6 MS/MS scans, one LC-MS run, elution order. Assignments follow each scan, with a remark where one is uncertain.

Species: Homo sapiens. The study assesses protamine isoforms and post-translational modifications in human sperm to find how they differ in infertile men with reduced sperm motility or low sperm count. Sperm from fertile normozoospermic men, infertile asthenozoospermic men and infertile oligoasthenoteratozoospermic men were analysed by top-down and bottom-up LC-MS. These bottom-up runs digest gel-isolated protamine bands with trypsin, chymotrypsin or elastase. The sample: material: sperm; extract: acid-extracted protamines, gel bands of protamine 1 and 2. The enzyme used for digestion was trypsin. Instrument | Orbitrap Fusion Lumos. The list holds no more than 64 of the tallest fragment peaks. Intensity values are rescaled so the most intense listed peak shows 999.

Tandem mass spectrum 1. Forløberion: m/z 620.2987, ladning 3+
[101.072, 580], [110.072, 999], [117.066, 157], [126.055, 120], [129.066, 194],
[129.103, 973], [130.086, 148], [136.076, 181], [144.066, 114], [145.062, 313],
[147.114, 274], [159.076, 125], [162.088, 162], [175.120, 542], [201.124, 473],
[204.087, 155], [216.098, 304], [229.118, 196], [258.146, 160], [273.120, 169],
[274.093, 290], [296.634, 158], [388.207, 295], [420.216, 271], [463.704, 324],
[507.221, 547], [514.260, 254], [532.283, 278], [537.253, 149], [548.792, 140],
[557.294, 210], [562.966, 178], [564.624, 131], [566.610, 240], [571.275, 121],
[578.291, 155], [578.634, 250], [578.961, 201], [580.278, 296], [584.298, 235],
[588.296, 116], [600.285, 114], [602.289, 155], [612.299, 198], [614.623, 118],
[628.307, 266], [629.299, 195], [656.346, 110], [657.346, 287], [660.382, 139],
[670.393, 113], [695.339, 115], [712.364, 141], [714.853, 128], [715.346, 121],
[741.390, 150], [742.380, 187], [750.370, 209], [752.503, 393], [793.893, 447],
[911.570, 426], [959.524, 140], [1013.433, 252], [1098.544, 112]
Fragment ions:
147.114 → y1
628.307 → y5
741.390 → y6
1098.544 → y9
657.346 → y11^2+
714.853 → y12^2+
750.370 → y13^2+
793.893 → y14^2+
145.062 → b2
273.120 → b3
129.103 → y1-H2O
130.086 → y1-NH3
258.146 → y2-NH3
117.066 → a2
614.623 → precursor-NH3^3+
101.072 → imm(Q)
110.072 → imm(H)
Ranked matches:
1. SGQSADSKQ[+0.9840]DLLSHEQK - moderate
2. SGQSADSKQDLLSHEQ[+0.9840]K - very low
Localization is not certain.

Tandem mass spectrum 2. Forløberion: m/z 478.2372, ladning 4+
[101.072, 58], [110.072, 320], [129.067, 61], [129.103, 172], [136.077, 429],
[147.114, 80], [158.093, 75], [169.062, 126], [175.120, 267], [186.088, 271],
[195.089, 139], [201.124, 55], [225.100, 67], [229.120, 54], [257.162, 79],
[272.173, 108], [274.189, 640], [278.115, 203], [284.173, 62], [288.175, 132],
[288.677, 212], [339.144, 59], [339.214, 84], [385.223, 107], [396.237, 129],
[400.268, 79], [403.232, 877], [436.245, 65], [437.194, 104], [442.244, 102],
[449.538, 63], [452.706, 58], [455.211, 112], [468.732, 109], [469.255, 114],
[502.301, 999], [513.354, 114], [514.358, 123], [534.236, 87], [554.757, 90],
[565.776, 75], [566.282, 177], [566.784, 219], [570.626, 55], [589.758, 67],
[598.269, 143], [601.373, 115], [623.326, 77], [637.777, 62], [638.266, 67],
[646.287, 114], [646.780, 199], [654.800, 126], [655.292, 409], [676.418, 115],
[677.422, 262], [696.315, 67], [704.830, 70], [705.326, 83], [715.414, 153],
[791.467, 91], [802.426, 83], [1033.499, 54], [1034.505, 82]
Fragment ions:
175.120 → y1
274.189 → y2
403.232 → y3
502.301 → y4
601.373 → y5
715.414 → y6
339.144 → b3
452.706 → b8^2+
534.236 → b9^2+
598.269 → b10^2+
655.292 → b11^2+
437.194 → b11^3+
704.830 → b12^2+
158.093 → y1-NH3
257.162 → y2-NH3
385.223 → y3-H2O
225.100 → b4-H2O^2+
589.758 → b10-NH3^2+
646.287 → b11-H2O^2+
646.780 → b11-NH3^2+
696.315 → b12-NH3^2+
195.089 → internal-GH
201.124 → internal-VE-CO
229.120 → internal-VE
101.072 → imm(Q)
110.072 → imm(H)
136.077 → imm(Y)
705.326 → b12^2+ iso1
Ranked matches:
1. NSHQN[+0.9840]KGHYQNVVEVR - low
2. NSHQ[+0.9840]NKGHYQNVVEVR - very low
3. N[+0.9840]SHQNKGHYQNVVEVR - very low
Localization is not certain.

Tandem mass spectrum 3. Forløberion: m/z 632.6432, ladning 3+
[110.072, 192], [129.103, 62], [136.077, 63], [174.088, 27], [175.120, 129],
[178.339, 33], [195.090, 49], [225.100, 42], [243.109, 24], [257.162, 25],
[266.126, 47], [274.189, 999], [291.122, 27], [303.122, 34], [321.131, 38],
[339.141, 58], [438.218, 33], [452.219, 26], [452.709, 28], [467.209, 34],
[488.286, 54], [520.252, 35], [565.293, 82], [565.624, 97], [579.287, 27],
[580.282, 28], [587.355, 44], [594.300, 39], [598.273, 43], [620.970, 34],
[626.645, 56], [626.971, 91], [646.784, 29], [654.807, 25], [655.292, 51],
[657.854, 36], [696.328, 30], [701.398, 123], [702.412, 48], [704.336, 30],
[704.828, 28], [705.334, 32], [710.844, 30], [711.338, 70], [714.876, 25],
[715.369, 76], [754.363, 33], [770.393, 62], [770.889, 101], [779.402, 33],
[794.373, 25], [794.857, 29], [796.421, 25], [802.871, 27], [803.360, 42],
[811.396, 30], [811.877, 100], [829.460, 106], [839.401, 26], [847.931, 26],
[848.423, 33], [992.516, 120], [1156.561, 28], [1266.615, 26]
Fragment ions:
175.120 → y1
274.189 → y2
488.286 → y4
587.355 → y5
701.398 → y6
829.460 → y7
992.516 → y8
565.293 → y9^2+
657.854 → y11^2+
715.369 → y12^2+
779.402 → y13^2+
847.931 → y14^2+
565.624 → y14^3+
339.141 → b3
467.209 → b4
452.709 → b8^2+
598.273 → b10^2+
655.292 → b11^2+
704.828 → b12^2+
754.363 → b13^2+
811.877 → b14^2+
257.162 → y2-NH3
770.393 → y13-H2O^2+
770.889 → y13-NH3^2+
321.131 → b3-H2O
225.100 → b4-H2O^2+
646.784 → b11-NH3^2+
802.871 → b14-H2O^2+
803.360 → b14-NH3^2+
174.088 → a2
626.645 → precursor-H2O^3+
626.971 → precursor-NH3^3+
195.090 → internal-GH
243.109 → internal-QN
266.126 → internal-HQ
110.072 → imm(H)
136.077 → imm(Y)
705.334 → b12^2+ iso1
Ranked matches:
1. NSHQN[+0.9840]KGHYQNVVDVR - moderate
2. NSHQ[+0.9840]NKGHYQNVVDVR - very low
Localization is not certain.

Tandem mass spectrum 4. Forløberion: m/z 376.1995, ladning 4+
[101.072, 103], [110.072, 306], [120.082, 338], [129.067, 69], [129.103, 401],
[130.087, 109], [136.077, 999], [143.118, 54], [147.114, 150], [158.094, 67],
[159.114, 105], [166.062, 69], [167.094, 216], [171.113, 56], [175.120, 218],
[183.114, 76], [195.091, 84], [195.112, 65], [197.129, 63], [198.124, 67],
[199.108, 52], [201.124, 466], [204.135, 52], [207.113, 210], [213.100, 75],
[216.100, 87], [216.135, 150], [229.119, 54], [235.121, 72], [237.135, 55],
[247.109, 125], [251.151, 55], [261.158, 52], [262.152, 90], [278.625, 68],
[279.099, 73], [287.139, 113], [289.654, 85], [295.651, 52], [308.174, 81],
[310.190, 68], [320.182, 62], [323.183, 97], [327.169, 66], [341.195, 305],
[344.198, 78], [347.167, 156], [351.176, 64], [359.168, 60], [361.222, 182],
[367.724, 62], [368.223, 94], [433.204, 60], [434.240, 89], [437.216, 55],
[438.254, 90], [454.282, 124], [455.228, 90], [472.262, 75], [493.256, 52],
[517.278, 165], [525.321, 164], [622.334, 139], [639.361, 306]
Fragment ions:
147.114 → y1
341.195 → y2
454.282 → y3
525.321 → y4
639.361 → y5
320.182 → y5^2+
434.240 → y7^2+
216.135 → b2
344.198 → b3
129.103 → y1-H2O
130.087 → y1-NH3
323.183 → y2-H2O
622.334 → y5-NH3
198.124 → b2-H2O
199.108 → b2-NH3
327.169 → b3-NH3
455.228 → b4-NH3
493.256 → internal-NALH[+57.0215]
101.072 → imm(Q)
110.072 → imm(H)
136.077 → imm(Y)
Ranked matches:
1. KSQQYDLNALH[+57.0215]K - moderate

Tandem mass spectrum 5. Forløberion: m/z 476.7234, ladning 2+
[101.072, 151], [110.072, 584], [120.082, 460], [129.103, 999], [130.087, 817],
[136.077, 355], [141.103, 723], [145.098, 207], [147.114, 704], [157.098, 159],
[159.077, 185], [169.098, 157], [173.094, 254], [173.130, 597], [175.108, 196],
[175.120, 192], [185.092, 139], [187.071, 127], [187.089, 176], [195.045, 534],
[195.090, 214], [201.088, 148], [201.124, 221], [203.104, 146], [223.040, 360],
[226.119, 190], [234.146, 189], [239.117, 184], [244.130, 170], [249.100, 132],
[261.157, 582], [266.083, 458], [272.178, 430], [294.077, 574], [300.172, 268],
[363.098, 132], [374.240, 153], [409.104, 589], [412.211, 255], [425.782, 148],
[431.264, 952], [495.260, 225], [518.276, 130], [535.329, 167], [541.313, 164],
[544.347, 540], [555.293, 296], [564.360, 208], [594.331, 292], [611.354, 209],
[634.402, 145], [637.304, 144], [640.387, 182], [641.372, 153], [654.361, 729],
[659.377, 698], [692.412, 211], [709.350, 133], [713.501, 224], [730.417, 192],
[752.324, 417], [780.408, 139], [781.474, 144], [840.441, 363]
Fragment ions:
147.114 → y1
261.157 → y2
374.240 → y3
431.264 → y4
544.347 → y5
659.377 → y6
730.417 → y7
223.040 → b2
294.077 → b3
409.104 → b4
129.103 → y1-H2O
130.087 → y1-NH3
244.130 → y2-NH3
641.372 → y6-H2O
195.045 → a2
266.083 → a3
Ranked matches:
1. C[+47.9847]AADLGLNK - high
Theoretical neutral mass: 951.4331 Da

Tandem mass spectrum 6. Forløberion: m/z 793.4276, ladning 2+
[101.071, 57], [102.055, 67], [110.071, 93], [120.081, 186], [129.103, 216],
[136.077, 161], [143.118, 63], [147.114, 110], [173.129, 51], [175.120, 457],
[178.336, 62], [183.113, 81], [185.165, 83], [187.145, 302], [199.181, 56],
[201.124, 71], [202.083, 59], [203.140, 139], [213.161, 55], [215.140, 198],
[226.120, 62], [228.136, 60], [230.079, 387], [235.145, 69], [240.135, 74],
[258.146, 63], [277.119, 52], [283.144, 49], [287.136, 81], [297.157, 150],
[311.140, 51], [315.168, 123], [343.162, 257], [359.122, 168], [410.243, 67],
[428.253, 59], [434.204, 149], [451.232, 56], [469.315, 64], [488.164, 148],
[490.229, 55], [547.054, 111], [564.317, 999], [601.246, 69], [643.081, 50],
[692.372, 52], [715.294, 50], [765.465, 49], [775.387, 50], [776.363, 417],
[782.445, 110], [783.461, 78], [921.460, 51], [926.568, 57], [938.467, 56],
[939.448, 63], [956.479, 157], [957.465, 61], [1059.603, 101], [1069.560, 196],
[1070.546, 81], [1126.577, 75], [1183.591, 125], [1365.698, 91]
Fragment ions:
203.140 → y2
230.079 → b2
359.122 → b3
488.164 → b4
601.246 → b5
715.294 → b6
956.479 → b8
1069.560 → b9
1126.577 → b10
1183.591 → b11
692.372 → b13^2+
938.467 → b8-H2O
939.448 → b8-NH3
1365.698 → b13-H2O
202.083 → a2
228.136 → internal-LGG
240.135 → internal-GVT-H2O
258.146 → internal-GVT
315.168 → internal-GGVT
469.315 → internal-LNKL
102.055 → imm(E)
Ranked matches:
1. NDEELNKLLGGVTIA - very high
Theoretical neutral mass: 1584.8359 Da
Peptide ends: one end was not made by the enzyme